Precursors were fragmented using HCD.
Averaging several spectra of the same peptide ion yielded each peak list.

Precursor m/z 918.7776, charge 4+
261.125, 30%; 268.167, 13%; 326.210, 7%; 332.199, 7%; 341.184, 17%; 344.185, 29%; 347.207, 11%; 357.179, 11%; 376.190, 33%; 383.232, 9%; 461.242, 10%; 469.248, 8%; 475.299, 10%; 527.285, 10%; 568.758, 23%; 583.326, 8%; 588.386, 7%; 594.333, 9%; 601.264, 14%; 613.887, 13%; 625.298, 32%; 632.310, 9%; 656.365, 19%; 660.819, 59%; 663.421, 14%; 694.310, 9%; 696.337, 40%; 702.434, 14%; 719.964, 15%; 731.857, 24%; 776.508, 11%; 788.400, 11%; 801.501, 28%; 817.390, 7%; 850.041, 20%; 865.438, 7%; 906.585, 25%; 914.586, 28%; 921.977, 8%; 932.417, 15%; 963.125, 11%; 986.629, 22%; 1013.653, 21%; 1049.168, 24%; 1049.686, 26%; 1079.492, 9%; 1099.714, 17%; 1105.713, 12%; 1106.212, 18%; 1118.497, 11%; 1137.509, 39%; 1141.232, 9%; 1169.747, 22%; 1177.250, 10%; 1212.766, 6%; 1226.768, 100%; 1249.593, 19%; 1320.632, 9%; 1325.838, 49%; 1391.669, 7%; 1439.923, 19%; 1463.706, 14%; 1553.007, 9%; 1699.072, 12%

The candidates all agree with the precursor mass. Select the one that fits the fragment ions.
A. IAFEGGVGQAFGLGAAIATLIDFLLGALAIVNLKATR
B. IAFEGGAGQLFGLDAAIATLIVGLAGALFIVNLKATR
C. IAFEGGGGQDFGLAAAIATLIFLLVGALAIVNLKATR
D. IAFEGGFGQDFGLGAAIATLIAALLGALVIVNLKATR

Answer: C

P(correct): 0.99
Fragment ions: 332.199 [b3], 347.207 [y3], 461.242 [b4], 475.299 [y4], 588.386 [y5], 613.887 [y12++], 632.310 [b7], 663.421 [y13++], 702.434 [y6], 719.964 [y14++], 776.508 [y15++], 801.501 [y7], 817.390 [b9], 850.041 [y16++], 906.585 [y17++], 914.586 [y8], 932.417 [b10], 963.125 [y18++], 1013.653 [y19++], 1049.168 [y20++], 1049.686 [y20++ 13C], 1079.492 [b11], 1105.713 [y21++], 1106.212 [y21++ 13C], 1118.497 [b12-H2O], 1141.232 [y22++], 1169.747 [y11], 1226.768 [y12], 1249.593 [b13], 1320.632 [b14], 1325.838 [y13], 1391.669 [b15], 1699.072 [y16]